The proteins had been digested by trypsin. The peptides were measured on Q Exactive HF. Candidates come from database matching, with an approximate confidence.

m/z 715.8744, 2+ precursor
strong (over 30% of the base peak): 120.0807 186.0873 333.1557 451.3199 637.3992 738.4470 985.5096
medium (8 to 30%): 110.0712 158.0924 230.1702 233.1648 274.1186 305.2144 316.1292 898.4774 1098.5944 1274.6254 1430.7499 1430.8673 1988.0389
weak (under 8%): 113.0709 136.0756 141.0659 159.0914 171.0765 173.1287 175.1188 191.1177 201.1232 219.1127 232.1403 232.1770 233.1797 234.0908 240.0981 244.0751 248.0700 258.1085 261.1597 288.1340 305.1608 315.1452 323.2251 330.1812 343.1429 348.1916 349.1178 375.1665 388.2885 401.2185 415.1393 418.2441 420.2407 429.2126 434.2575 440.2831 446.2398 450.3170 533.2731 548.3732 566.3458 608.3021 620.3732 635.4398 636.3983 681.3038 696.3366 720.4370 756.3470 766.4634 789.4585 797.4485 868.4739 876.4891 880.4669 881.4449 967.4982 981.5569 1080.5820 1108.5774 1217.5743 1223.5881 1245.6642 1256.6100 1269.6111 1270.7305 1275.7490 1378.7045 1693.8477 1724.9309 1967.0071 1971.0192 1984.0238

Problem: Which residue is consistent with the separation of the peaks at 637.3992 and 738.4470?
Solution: They sit 101.0478 apart, and that matches threonine (T) (residue mass 101.0477).

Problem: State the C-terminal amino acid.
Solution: The residue is lysine (K).

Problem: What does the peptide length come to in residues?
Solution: Residue count: 9.

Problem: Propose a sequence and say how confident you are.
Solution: NAFISC(cam)TWK(tmtpro) (prob. 99%)

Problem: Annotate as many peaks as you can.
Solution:
y1: 451.3199
y2: 637.3992
y3: 738.4470
y4: 898.4774
y5: 985.5096
y6: 1098.5944
y7: 1245.6642
b2: 186.0873
b3: 333.1557
b4: 446.2398
b5: 533.2731
y2-NH3: 620.3732
y3-H2O: 720.4370
y4-H2O: 880.4669
y4-NH3: 881.4449
y5-H2O: 967.4982
y6-H2O: 1080.5820
b3-H2O: 315.1452
b3-NH3: 316.1292
b4-NH3: 429.2126
a2: 158.0924
a3: 305.1608
a4: 418.2441
parent: 1430.7499
internal IS-CO: 173.1287
internal AF-CO: 191.1177
internal IS: 201.1232
internal AF: 219.1127
internal FI-CO: 233.1648
internal SC(cam): 248.0700
internal FI: 261.1597
internal TW: 288.1340
internal FIS-H2O: 330.1812
internal FIS: 348.1916
internal SC(cam)T: 349.1178
imm F: 120.0807
imm W: 159.0914
tag ion: 305.2144

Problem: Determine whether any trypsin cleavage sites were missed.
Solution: None present.